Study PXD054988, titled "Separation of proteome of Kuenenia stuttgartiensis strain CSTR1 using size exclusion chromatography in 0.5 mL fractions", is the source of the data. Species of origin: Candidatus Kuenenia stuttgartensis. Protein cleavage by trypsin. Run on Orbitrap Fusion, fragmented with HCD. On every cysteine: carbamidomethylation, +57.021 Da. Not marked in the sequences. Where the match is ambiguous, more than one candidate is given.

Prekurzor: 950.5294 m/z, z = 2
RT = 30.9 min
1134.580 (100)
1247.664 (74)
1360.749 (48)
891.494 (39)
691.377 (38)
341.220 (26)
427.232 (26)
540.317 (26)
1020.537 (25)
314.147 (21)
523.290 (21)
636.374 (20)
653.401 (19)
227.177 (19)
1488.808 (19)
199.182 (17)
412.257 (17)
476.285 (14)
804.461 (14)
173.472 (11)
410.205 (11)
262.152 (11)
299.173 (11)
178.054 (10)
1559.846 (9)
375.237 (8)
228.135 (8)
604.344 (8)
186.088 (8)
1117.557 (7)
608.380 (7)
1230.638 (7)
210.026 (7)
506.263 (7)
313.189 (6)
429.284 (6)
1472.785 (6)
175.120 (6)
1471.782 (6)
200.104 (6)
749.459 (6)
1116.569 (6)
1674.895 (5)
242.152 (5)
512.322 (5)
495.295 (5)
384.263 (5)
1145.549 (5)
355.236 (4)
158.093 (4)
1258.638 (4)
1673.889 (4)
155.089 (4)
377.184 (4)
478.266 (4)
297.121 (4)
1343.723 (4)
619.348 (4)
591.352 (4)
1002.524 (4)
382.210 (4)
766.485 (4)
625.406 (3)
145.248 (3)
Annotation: 158.093: y1-NH3; 175.120: y1; 186.088: int(NA); 199.182: a2; 200.104: int(AQ); 227.177: b2; 228.135: int(LN); 242.152: int(QL); 262.152: y2; 299.173: int(LNA); 313.189: int(AQL); 314.147: int(NAQ); 341.220: b3; 355.236: int(QLI); 375.237: y3; 384.263: a4; 412.257: b4; 427.232: int(LNAQ); 476.285: y4; 512.322: a5; 523.290: b5-NH3; 540.317: b5; 604.344: y5; 625.406: a6; 636.374: b6-NH3; 653.401: b6; 691.377: y6; 749.459: b7-NH3; 766.485: b7; 804.461: y7; 891.494: y8; 1002.524: y9-H2O; 1020.537: y9; 1116.569: y10-H2O; 1117.557: y10-NH3; 1134.580: y10; 1230.638: y11-NH3; 1247.664: y11; 1343.723: y12-NH3; 1360.749: y12; 1471.782: y13-NH3; 1472.785: y13-NH3+i; 1488.808: y13; 1559.846: y14; 1673.889: y15; 1674.895: y15+i
Proposed sequence: ILNAQLINESISQTLSR
P(correct): 99%
Formula: C81H142N24O28
Explained intensity: 88%
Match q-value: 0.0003